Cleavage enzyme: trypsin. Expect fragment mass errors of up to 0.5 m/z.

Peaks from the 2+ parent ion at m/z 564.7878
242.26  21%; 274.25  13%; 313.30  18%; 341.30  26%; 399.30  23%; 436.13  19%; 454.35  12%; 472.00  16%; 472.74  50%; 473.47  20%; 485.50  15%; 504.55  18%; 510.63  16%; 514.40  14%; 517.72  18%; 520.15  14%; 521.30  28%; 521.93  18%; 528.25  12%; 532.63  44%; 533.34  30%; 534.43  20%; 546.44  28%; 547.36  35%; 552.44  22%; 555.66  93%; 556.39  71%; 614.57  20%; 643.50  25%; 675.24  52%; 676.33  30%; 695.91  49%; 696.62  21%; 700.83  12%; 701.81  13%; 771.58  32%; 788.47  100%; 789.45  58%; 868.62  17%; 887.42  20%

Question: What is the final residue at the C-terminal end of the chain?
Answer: Lysine, symbol K.

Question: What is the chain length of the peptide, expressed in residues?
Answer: 10 residues in total.

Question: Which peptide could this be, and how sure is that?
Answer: SPGVIFEHDK
How sure: high, 99%

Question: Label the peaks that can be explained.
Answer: 399.30 y3, 528.25 y4, 675.24 y5, 788.47 y6, 887.42 y7, 472.74 y8++, 521.30 y9++, 242.26 b3, 341.30 b4, 454.35 b5, 313.30 a4, 555.66 prec-H2O++, 676.33 y5 M+1, 789.45 y6 M+1

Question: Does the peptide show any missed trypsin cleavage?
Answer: None present.

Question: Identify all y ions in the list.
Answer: y3, y4, y5, y6, y7, y8 and y9.

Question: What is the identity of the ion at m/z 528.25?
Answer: That peak, m/z 528.25, is y4: the last 4 residues (EHDK), charge 1+.

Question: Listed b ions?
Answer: b3, b4 and b5.